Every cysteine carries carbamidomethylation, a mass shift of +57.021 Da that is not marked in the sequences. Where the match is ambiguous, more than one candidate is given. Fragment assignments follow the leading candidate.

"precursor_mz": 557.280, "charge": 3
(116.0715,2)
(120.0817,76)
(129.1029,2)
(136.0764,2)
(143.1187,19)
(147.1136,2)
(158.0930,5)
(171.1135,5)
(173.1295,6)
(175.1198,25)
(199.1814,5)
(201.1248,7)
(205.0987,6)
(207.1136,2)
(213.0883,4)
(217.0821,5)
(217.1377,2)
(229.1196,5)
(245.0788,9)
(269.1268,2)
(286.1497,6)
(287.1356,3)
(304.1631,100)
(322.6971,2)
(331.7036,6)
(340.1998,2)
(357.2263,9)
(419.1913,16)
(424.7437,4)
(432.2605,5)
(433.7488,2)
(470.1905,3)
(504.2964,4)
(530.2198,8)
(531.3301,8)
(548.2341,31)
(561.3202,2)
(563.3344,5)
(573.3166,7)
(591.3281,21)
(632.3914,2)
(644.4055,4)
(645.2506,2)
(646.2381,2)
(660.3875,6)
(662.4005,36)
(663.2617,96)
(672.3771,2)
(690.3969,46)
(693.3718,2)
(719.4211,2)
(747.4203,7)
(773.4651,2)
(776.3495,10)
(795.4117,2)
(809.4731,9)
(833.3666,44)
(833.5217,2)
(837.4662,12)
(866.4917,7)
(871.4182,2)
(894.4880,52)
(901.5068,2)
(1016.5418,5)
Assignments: 120.0817 = Imm-F, 143.1187 = internal GI-CO, 158.0930 = y1-NH3, 171.1135 = internal GI, 173.1295 = a2, 175.1198 = y1, 201.1248 = b2, 205.0987 = internal FG, 217.0821 = internal DE-CO, 229.1196 = internal ID, 245.0788 = internal DE, 286.1497 = y2-H2O, 287.1356 = y2-NH3, 304.1631 = y2, 340.1998 = b3-NH3, 357.2263 = b3, 419.1913 = y3, 504.2964 = b4, 530.2198 = y4-H2O, 548.2341 = y4, 563.3344 = a5, 573.3166 = b5-H2O, 591.3281 = b5, 645.2506 = y5-H2O, 646.2381 = y5-NH3, 662.4005 = a6, 663.2617 = y5, 690.3969 = b6, 776.3495 = y6, 809.4731 = a7, 833.3666 = y7, 837.4662 = b7, 866.4917 = a8, 894.4880 = b8
Leading candidate: SLRFSVFGIDEDER
Confidence in the match: 99%
Elemental formula: C73H112N20O25; Residues the ladder does not order: S1-L2

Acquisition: Organism(s): Homo sapiens. Proteins were digested with trypsin. The data were collected using HCD fragmentation.